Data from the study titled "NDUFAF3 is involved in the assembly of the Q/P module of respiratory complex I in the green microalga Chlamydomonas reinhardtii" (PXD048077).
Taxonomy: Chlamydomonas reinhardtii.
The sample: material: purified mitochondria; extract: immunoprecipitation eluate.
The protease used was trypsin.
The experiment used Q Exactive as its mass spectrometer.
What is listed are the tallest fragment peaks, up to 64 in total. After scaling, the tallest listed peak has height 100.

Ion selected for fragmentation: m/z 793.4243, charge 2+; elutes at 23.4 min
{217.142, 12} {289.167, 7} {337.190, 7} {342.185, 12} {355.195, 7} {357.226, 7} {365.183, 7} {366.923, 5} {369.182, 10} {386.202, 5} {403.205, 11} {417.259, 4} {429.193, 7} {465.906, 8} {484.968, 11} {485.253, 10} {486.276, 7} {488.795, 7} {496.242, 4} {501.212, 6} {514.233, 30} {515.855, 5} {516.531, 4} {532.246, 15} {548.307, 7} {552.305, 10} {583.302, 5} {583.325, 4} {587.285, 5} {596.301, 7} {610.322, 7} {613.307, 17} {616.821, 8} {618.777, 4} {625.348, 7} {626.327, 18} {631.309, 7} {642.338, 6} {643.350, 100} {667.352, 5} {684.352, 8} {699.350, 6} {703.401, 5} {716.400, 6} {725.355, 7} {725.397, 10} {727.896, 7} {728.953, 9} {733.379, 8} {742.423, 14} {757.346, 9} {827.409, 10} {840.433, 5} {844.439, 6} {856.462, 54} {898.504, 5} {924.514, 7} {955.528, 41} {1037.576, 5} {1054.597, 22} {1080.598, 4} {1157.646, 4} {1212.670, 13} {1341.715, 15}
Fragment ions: 289.167 [y(3)], 417.259 [y(4)], 643.350 [y(6)], 742.423 [y(7)], 856.462 [y(8)], 955.528 [y(9)], 1054.597 [y(10)], 1212.670 [y(12)], 1341.715 [y(13)], 727.896 [y(14)++], 532.246 [b(5)], 631.309 [b(6)], 844.439 [b(8)], 625.348 [y(6)-H2O], 626.327 [y(6)-NH3], 725.397 [y(7)-NH3], 1037.576 [y(10)-NH3], 514.233 [b(5)-H2O], 613.307 [b(6)-H2O], 827.409 [b(8)-NH3], 337.190 [internal PEK-H2O], 355.195 [internal PEK]
Sequences that fit: {"MLEGTVVNVPEKGGR": "confident"}
Modifications: none
Calculated monoisotopic mass: 1584.8294 Da
Matched intensity: 59%
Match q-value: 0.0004
Source protein: Uncharacterized protein (CHLRE_16g663350v5, A0A2K3CTN7)
Residues: 359-373
Precursor neutral mass: 1584.834 Da